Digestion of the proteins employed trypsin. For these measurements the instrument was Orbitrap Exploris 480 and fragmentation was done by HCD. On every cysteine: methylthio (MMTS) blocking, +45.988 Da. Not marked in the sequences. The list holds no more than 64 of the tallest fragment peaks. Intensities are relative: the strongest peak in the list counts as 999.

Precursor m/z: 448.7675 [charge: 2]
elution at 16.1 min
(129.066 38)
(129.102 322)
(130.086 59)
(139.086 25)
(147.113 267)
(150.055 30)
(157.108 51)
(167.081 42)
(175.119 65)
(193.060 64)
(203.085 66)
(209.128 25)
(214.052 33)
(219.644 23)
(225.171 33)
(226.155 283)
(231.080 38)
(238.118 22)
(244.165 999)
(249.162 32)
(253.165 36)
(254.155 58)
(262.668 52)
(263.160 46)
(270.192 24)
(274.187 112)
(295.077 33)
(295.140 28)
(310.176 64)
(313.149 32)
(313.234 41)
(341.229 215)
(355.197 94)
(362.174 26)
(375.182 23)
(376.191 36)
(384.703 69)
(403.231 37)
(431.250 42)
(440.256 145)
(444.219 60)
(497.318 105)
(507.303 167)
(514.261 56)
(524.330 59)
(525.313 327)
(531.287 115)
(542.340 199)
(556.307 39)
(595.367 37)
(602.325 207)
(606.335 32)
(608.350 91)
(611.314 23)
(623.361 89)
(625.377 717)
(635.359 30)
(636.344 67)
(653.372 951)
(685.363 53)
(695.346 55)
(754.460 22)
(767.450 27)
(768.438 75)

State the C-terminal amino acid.
K, that is, lysine.

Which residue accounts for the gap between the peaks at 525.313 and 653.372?
Between the peaks lies a gap of 128.059, matching glutamine (Q), for which the residue mass is 128.059.

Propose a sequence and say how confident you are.
RLAPSQPK - 0.99

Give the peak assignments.
y1+	147.113
y2+	244.165
y5+	556.307
b2+	270.192
b3+	341.229
b4++	219.644
b5+	525.313
b5++	263.160
b6+	653.372
y1-H2O+	129.102
y1-NH3+	130.086
y2-H2O+	226.155
y3-NH3+	355.197
b2-NH3+	253.165
b5-H2O+	507.303
b5-H2O++	254.155
b6-H2O+	635.359
b6-NH3+	636.344
a3+	313.234
a5+	497.318
a6+	625.377
prec-NH3++	440.256
internal-PSQ-H2O	295.140
internal-PSQ	313.149

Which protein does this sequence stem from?
Tudor domain-containing protein (Mp_3g13850, A0AAF6B0I9), residues 15 to 22 (other genes whose proteins hold it: 1).

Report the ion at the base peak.
The ion observed at m/z 244.165 is y2+. It represents the last 2 residues (PK), charge 1+.